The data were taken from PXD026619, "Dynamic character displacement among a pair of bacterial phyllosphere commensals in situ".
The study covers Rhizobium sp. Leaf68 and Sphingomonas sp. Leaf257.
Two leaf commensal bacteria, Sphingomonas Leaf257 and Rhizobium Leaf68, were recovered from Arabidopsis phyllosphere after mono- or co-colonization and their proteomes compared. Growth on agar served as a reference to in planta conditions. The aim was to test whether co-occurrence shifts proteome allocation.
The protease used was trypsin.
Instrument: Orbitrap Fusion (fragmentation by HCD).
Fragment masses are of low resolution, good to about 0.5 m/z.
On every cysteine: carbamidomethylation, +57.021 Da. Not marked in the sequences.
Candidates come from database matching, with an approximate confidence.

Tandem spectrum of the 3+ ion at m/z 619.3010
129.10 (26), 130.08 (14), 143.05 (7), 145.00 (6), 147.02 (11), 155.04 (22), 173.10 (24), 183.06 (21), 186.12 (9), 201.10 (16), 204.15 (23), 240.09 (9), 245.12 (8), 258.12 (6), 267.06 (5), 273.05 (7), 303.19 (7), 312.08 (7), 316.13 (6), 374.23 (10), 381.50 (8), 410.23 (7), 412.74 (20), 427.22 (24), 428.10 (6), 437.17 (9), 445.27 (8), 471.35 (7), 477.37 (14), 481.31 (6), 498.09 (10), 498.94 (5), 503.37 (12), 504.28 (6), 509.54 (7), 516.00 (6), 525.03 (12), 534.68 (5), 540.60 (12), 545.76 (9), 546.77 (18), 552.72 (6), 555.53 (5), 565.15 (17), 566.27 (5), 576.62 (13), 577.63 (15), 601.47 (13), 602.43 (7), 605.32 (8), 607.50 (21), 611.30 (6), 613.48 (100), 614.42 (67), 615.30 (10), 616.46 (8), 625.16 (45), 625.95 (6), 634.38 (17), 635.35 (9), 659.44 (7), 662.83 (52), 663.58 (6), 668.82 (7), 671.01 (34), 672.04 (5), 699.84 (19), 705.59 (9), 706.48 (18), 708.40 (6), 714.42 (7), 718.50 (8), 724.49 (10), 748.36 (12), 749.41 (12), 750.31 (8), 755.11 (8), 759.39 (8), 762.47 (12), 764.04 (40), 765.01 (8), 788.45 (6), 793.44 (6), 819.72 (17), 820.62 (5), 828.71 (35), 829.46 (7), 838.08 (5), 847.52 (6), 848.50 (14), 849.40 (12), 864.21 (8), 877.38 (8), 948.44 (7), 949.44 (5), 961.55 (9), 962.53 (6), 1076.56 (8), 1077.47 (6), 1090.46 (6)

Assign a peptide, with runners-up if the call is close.
EAEDALHEAQKMEAVGK
Estimated confidence: 0.99

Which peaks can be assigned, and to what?
129.10 y1-H2O; 147.02 y1; 173.10 a2; 183.06 b2-H2O; 186.12 y2-H2O; 201.10 b2; 204.15 y2; 303.19 y3; 312.08 b3-H2O; 374.23 y4; 427.22 b4-H2O; 428.10 b4-H2O 13C; 445.27 b4; 481.31 y9 2+; 498.09 b5-H2O; 503.37 y5; 545.76 y10 2+; 576.62 y16 3+; 611.30 b6-H2O; 613.48 p-H2O 3+; 634.38 y6; 635.35 y6 13C; 671.01 y12 2+; 706.48 y13 2+; 748.36 b7-H2O; 762.47 y7; 764.04 y14 2+; 828.71 y15 2+; 864.21 y16 2+; 877.38 b8-H2O; 948.44 b9-H2O; 949.44 b9-H2O 13C; 961.55 y9; 962.53 y9 13C; 1090.46 y10

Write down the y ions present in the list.
y1, y2, y3, y4, y5, y6, y7, y9, y10, y12, y13, y14, y15 and y16.